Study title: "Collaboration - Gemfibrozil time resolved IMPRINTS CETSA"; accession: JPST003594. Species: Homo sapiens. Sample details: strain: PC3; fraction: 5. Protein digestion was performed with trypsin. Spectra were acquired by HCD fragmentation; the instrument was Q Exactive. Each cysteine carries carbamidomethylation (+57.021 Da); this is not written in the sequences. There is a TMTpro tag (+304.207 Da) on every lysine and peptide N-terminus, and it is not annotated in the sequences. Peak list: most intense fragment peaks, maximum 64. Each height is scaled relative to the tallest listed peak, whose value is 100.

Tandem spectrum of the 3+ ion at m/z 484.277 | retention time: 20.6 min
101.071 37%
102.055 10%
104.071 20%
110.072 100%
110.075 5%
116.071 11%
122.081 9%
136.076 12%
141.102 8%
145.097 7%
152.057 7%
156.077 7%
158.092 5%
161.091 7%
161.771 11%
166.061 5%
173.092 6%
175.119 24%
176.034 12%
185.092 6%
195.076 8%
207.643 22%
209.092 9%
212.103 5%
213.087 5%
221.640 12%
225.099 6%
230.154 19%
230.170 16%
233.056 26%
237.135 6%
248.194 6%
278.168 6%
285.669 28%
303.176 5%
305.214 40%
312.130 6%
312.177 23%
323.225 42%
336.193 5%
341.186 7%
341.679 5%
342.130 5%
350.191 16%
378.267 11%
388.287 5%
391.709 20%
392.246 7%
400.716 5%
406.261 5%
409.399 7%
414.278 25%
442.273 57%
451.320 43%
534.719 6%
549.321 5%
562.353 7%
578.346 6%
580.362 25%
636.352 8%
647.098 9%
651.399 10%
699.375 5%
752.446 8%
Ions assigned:
mz,ion
451.320,y1 +K
580.362,y2 +E
651.399,y3 +A
752.446,y4 +T
442.273,b1 +H
221.640,b1^2+
285.669,b2^2+ +Q
699.375,b3 +E
350.191,b3^2+
400.716,b4^2+ +T
562.353,y2-H2O
341.186,b3-H2O^2+
341.679,b3-NH3^2+
391.709,b4-H2O^2+
414.278,a1
145.097,TA-CO internal
173.092,TA internal
101.071,immonium Q
102.055,immonium E
110.072,immonium H
305.214,whole tag
Peptide matches:
#1 HQETAEK, 0.98
Modifications: only the fixed ones
Theoretical neutral mass: 1449.8073 Da
Explained intensity: 52%
Cleavages seen: 6 of 6
Taxon: Homo sapiens
Precursor neutral mass: 1449.809 Da
Order not fixed by the main ion series: none